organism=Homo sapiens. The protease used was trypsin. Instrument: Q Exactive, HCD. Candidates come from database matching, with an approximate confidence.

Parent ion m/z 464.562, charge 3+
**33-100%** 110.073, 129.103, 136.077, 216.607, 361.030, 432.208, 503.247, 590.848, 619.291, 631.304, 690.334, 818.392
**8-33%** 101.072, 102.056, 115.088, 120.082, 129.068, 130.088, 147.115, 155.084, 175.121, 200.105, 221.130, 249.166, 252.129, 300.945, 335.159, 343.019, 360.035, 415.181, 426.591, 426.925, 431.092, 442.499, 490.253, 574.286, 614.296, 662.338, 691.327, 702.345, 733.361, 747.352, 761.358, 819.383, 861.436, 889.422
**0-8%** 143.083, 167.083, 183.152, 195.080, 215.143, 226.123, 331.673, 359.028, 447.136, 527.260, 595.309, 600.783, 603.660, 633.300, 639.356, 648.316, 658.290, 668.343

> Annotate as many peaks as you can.
175.121 y1
335.159 y2
432.208 y3
216.607 y3^2
503.247 y4
252.129 y4^2
574.286 y5
631.304 y6
702.345 y7
490.253 b4
619.291 b5
690.334 b6
761.358 b7
818.392 b8
889.422 b9
415.181 y3-NH3
662.338 a6
861.436 a9
101.072 int(AG-CO)
115.088 int(AA-CO)
129.068 int(AG)
143.083 int(AA)
200.105 int(AAG)
102.056 immonium E
120.082 immonium F

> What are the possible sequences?
GRFEEAAGAAPC[+57.0215]R
Confidence: very high, 99%